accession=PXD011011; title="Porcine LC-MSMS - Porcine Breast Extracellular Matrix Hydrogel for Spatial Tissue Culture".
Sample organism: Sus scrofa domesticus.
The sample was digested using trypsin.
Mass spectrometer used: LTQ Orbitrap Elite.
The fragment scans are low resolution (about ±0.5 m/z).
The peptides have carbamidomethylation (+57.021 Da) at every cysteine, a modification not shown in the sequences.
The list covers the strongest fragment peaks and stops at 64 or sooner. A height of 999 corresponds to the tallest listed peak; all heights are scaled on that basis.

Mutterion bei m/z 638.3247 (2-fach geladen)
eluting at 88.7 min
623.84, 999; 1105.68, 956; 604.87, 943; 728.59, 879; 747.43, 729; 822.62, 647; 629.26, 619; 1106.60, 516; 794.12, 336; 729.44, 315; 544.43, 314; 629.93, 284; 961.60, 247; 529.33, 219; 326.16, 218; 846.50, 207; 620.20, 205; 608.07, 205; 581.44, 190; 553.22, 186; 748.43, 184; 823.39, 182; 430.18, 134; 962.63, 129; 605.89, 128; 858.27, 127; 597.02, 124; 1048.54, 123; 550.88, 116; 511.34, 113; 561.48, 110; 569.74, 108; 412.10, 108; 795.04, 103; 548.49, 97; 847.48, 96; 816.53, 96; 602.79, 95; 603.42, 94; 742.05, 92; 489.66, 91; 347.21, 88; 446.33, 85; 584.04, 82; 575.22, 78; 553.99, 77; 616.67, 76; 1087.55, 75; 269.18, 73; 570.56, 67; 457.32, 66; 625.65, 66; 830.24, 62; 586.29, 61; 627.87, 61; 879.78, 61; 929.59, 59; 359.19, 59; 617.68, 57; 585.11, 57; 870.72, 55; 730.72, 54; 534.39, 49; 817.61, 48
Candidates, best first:
#1 AVGSDVDADVLSK 99%
PTMs: none | Formula: C53H90N14O22 | Monoisotopic mass: 1274.6354 Da | Explained intensity: 40% | Cleavage: one end was not made by the enzyme | Order taken from the database: D7-A8, L11-K13
Fragment assignments: 347.21 is y3, 430.18 is b5, 446.33 is y4, 511.34 is b6-H2O, 529.33 is b6, 544.43 is y11-H2O^2 or y5-NH3, 553.22 is y11^2, 561.48 is y5, 602.79 is y12^2, 629.26 is precursor-H2O^2, 747.43 is y7, 748.43 is y7 13C, 846.50 is y8, 847.48 is y8 13C, 929.59 is b10, 961.60 is y9, 962.63 is y9 13C, 1048.54 is y10, 1087.55 is y11-H2O, 1105.68 is y11, 1106.60 is y11 13C